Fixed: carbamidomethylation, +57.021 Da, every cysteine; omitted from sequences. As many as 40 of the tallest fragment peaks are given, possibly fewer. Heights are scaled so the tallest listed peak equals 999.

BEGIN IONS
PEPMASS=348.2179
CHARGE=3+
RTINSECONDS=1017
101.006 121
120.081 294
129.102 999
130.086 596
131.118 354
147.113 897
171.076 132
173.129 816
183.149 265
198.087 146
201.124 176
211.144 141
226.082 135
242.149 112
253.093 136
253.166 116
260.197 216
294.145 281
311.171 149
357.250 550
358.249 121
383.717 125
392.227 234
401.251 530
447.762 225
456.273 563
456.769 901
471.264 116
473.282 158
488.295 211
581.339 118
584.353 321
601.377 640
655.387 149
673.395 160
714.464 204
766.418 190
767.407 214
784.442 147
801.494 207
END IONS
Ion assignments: 147.113 (y1 +K); 488.295 (y4 +RAN); 601.377 (y5 +L); 714.464 (y6 +L); 801.494 (y7 +S); 401.251 (y7^2+); 242.149 (b2 +IQ); 129.102 (y1-18); 130.086 (y1-17); 471.264 (y4-17); 584.353 (y5-17); 456.273 (y8-18^2+); 456.769 (y8-17^2+); 311.171 (b3-18); 173.129 (internal SL-28); 201.124 (internal SL)
Peptide: IQSLLRANK
Estimated confidence: confident
Other candidates: none in contention
Formula: C45H83N15O13; Monoisotopic mass: 1041.6295 Da; Error: +2.3 ppm; Protein: Ras GTPase-activating-like protein IQGAP2 (IQGAP2, Q13576); Order taken from the database: I1-Q2, R6-N8

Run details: Sample: Homo sapiens. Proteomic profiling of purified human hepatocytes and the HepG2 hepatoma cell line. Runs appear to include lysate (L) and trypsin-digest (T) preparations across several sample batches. Conditions of this sample: method: Q Exactive, LC-MS/MS. Proteins were cut into peptides with trypsin. Fragmentation was done with HCD.